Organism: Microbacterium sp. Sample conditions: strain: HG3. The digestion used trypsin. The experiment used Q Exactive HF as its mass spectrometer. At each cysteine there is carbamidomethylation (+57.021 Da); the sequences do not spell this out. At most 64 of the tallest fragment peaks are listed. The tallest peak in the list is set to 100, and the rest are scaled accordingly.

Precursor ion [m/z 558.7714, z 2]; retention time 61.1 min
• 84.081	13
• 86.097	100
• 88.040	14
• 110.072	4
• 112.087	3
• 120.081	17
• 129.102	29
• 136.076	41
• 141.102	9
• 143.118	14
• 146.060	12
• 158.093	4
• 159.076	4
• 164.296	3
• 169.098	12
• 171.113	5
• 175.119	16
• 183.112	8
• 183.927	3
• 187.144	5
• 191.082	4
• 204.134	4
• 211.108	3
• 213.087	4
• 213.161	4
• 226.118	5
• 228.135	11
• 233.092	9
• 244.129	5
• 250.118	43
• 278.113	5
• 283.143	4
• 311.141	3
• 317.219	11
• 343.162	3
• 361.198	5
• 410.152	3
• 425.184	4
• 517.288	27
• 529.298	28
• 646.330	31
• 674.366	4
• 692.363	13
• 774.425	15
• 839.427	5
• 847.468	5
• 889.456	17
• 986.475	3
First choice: NYFYPDLGK [very strong, 99%]
Modified residues: none
Elemental formula: C54H73N11O15
Bonds covered: 5 of 8
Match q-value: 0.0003
Neutral mass: 1115.528 Da
Marked peaks: imm(K-NH3) = 84.081, imm(L/I) = 86.097, imm(D) = 88.040, imm(F) = 120.081, y1-H2O = 129.102, imm(Y) = 136.076, int. LG-CO = 143.118, int. LG = 171.113, y2 = 204.134, int. PD = 213.087, a2 = 250.118, b2 = 278.113, int. YF-CO = 283.143, int. YF = 311.141, y3 = 317.219, b3 = 425.184, y5 = 529.298, y6 = 692.363, y7 = 839.427